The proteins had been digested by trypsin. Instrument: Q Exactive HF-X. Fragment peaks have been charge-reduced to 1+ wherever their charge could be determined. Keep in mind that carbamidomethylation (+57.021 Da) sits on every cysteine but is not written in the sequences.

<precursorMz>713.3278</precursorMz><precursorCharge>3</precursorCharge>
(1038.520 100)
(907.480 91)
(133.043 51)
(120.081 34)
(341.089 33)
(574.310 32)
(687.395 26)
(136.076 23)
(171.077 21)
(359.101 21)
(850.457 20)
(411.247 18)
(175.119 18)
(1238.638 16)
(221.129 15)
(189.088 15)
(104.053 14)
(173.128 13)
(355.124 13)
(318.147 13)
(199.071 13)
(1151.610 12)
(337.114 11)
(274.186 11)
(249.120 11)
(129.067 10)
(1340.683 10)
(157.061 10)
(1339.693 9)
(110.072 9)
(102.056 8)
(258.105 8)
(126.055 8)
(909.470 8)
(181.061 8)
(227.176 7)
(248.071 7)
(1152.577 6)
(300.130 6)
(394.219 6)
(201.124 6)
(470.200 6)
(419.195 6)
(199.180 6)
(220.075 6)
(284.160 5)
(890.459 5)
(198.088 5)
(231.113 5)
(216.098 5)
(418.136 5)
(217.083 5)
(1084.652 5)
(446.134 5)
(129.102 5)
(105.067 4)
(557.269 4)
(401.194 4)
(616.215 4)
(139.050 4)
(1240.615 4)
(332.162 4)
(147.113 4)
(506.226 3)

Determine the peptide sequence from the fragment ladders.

For the precursor at m/z 713.3278 in charge state 3+, the neutral mass is 2136.962 Da.

y series, read from the C-terminus, starting from water plus a proton (19.018):
y1 175.119: +156.101 = R
y2 274.186: +99.067 = V
y3 411.247: +137.061 = H
y4 574.310: +163.063 = Y
y5 687.395: +113.085 = L/I
y6 850.457: +163.062 = Y
y7 907.480: +57.023 = G
y8 1038.520: +131.040 = M
y9 1151.610: +113.090 = L/I
y10 1238.638: +87.028 = S
y11 1339.693: +101.055 = T
Last y ion to whole peptide (MH+): 798.28 = residues not identified by this step

Reading, N- to C-terminus: [798.28]TSLMGYLYHVR (unresolved stretches are given as masses). Each L may be isoleucine.

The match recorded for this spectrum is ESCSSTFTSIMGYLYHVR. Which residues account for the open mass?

798.28 = ESC[Carbamidomethyl]SSTF (calculated 798.285)
Its calculated mass is 2136.961 Da, and the precursor gives 2136.962.

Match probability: 0.99
Fragment matches:
102.056 a1
104.053 imm M
110.072 imm H
120.081 imm F
133.043 imm C(cam)
136.076 imm Y
173.128 int SI-28
175.119 y1
189.088 a2
199.071 b2-18
201.124 int SI
217.083 b2
220.075 int SC-28
248.071 int SC
274.186 y2
332.162 int SIM
359.101 b3-18
394.219 y3-17
411.247 y3
446.134 b4-18
574.310 y4
687.395 y5
850.457 y6
890.459 y7-17
907.480 y7
1038.520 y8
1151.610 y9
1238.638 y10
1339.693 y11